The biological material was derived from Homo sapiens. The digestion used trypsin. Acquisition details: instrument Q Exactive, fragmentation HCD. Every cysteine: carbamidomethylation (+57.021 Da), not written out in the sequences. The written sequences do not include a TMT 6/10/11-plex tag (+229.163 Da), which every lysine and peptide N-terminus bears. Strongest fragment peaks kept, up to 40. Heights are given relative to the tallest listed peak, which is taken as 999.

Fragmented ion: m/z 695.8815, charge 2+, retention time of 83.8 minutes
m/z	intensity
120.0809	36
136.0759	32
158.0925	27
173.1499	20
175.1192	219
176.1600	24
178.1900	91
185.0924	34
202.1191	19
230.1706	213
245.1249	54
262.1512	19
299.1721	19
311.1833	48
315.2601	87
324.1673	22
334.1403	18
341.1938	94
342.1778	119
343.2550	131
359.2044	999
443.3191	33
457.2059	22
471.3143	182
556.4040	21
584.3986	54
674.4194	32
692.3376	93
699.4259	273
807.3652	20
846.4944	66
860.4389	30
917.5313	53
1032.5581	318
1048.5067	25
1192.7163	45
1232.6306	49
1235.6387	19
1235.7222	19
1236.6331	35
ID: LQIDFADPSR
Reliability: 99%
PTMs: only the fixed ones; Calculated monoisotopic mass: 1389.7455 Da; Matched intensity: 86%; Bond coverage: 9 of 9; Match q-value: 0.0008; Protein's organism: Homo sapiens; Observed mass: 1389.748 Da; Specificity: one end was not made by the enzyme
What each peak is: F immonium (120.0809); y1-NH3 (158.0925); y1 (175.1192); int(PS) (185.0924); cleaved tag (230.1706); y2-NH3 (245.1249); y2 (262.1512); a1 (315.2601); int(DFA) (334.1403); y3-H2O (341.1938); y3-NH3 (342.1778); b1 (343.2550); y3 (359.2044); a2 (443.3191); y4-NH3 (457.2059); b2 (471.3143); a3 (556.4040); b3 (584.3986); y6 (692.3376); b4 (699.4259); y7 (807.3652); b5 (846.4944); b6 (917.5313); b7 (1032.5581); y9 (1048.5067)